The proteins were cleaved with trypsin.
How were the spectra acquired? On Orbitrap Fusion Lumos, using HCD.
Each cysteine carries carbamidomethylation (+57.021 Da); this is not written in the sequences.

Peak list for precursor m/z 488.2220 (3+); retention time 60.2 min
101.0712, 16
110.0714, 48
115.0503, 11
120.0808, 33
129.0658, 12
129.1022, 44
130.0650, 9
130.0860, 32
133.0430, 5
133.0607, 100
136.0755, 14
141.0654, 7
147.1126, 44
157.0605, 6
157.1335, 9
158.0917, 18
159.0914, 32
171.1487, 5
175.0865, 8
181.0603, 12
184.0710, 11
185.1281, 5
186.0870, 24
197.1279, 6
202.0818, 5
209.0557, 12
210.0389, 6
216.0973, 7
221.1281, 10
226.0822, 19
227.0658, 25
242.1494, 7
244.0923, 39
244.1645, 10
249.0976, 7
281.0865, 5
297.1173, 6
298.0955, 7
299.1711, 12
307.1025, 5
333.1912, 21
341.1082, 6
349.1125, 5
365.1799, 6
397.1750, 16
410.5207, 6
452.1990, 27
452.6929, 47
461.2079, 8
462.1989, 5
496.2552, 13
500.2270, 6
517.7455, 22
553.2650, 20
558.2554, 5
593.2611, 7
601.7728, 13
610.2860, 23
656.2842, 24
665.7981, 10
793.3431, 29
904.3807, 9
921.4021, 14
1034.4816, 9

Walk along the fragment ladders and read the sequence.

A precursor at m/z 488.2220 with charge 3+ means a neutral mass of 1461.644 Da.

y fragments, read from the C-terminus, starting with one water and one proton (19.018):
y1 147.1126: +128.0948 = K
y2 333.1912: +186.0786 = W
y3 496.2552: +163.0640 = Y
y4 656.2842: +160.0290 = C(+57.02)
y5 793.3431: +137.0589 = H
y6 921.4021: +128.0590 = Q
y7 1034.4816: +113.0795 = L/I
Subtracting the last y ion from MH+: 428.17 = a gap that this step does not resolve

These singly charged ions give only part of the sequence: {428.17}LQHCYWK. Leu and Ile weigh the same, so both are written L.

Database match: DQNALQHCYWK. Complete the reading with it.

428.17 = DQNA (calculated 428.166)
Calculated mass 1461.646 Da; observed 1461.644 Da.

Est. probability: 0.99
Peak annotations: 101.07 Imm-Q, 110.07 Imm-H, 129.10 y1-H2O, 130.09 y1-NH3, 133.04 Imm-C(cam), 136.08 Imm-Y, 147.11 y1, 157.13 internal AL-CO, 158.09 internal NA-CO, 159.09 Imm-W, 185.13 internal AL, 186.09 internal NA, 216.10 a2, 226.08 b2-H2O, 227.07 b2-NH3, 242.15 internal LQ, 244.09 b2, 298.10 internal HC, 299.17 internal NAL, 333.19 y2, 341.11 b3-NH3, 397.18 y5(2+), 452.69 y6-NH3(2+), 461.21 y6(2+), 496.26 y3, 517.75 y7(2+), 553.27 y8(2+), 601.77 y9-NH3(2+), 610.29 y9(2+), 656.28 y4, 665.80 y10-NH3(2+), 793.34 y5, 904.38 y6-NH3, 921.40 y6, 1034.48 y7